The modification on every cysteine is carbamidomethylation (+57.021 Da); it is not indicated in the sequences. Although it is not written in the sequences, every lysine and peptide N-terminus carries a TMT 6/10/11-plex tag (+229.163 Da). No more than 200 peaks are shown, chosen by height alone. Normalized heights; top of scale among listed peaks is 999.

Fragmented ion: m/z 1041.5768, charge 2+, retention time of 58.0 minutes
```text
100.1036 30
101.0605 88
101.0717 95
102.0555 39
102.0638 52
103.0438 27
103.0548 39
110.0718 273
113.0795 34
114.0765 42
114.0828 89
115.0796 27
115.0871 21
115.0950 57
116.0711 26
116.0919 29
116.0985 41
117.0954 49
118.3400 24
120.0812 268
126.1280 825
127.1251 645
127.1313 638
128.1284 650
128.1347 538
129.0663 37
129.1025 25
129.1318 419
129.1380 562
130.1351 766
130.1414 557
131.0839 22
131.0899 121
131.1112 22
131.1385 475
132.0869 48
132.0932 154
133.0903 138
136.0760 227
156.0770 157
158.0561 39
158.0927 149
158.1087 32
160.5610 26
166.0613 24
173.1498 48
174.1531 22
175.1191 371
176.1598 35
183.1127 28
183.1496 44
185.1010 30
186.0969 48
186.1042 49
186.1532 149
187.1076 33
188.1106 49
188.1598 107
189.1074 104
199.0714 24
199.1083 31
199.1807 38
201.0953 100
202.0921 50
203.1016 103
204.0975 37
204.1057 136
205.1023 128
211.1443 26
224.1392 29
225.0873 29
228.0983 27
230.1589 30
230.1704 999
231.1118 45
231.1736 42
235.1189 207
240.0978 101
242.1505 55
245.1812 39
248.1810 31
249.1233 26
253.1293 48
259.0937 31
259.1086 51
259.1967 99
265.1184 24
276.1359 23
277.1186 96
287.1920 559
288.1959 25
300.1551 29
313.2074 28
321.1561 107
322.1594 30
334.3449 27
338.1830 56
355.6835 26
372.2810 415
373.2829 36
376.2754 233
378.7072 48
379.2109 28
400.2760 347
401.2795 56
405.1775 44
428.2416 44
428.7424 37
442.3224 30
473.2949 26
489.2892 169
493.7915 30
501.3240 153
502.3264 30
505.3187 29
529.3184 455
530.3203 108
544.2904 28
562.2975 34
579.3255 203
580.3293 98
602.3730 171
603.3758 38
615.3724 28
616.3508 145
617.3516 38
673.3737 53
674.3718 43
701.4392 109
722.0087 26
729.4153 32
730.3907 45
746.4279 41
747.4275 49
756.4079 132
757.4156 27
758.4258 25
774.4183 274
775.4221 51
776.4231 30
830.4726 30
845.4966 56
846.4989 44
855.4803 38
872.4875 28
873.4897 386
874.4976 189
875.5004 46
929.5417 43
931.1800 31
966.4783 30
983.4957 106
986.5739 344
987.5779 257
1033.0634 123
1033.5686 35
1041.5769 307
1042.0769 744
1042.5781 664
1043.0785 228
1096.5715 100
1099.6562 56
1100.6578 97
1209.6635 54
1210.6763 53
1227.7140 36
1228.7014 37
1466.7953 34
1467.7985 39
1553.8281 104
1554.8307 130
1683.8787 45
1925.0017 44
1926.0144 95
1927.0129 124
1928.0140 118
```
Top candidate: GLESGTVLIQFEQLYR, probability 99%
Modifications: only the fixed ones
Calculated monoisotopic mass: 2081.1360 Da
Error: +1.5 ppm
Share of listed intensity explained: 74%
Bonds covered: 13 of 15
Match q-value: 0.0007
Protein's organism: Mus musculus
Precursor neutral mass: 2081.139 Da
Residues whose order the peaks leave open: F11-E12, Q13-L14
Fragment annotation: 175.12 (y1), 338.18 (y2), 579.33 (y4), 983.50 (y7), 1096.57 (y8), 1209.66 (y9), 1466.80 (y12), 1553.83 (y13), 287.19 (b1), 400.28 (b2), 529.32 (b3), 616.35 (b4), 673.37 (b5), 774.42 (b6), 873.49 (b7), 986.57 (b8), 1099.66 (b9), 1227.71 (b10), 158.09 (y1-NH3), 321.16 (y2-NH3), 562.30 (y4-NH3), 756.41 (b6-H2O), 855.48 (b7-H2O), 259.20 (a1), 372.28 (a2), 501.32 (a3), 746.43 (a6), 845.50 (a7), 1033.06 (precursor-NH3++), 1041.58 (precursor++), 242.15 (internal IQ), 249.12 (internal FE-CO), 259.11 (internal FE-H2O), 276.14 (internal QF), 277.12 (internal FE), 405.18 (internal QFE), 101.07 (imm(Q)), 102.06 (imm(E)), 120.08 (imm(F)), 136.08 (imm(Y)), 230.17 (tag ion), 126.13 (reporter), 127.13 (reporter), 127.13 (reporter), 128.13 (reporter), 128.13 (reporter), 129.13 (reporter), 129.14 (reporter), 130.14 (reporter), 130.14 (reporter), 131.14 (reporter), 231.17 (tag ion isotope), 288.20 (b1 isotope), 322.16 (y2-NH3 isotope), 373.28 (a2 isotope), 401.28 (b2 isotope), 502.33 (a3 isotope), 530.32 (b3 isotope), 580.33 (y4 isotope), 617.35 (b4 isotope), 674.37 (b5 isotope), 757.42 (b6-H2O isotope), 758.43 (b6-H2O 2nd isotope), 775.42 (b6 isotope), 776.42 (b6 2nd isotope), 846.50 (a7 isotope), 874.50 (b7 isotope), 875.50 (b7 2nd isotope), 987.58 (b8 isotope), 1033.57 (precursor-NH3++ isotope), 1042.08 (precursor++ isotope), 1042.58 (precursor++ 2nd isotope), 1043.08 (precursor++ 3rd isotope), 1210.68 (y9 isotope), 1467.80 (y12 isotope), 1554.83 (y13 isotope)

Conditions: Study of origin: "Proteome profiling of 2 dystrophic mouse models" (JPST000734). The sample was prepared from Mus musculus. Enzyme: trypsin. Mass spectrometer: Q Exactive. Fragmentation method: HCD.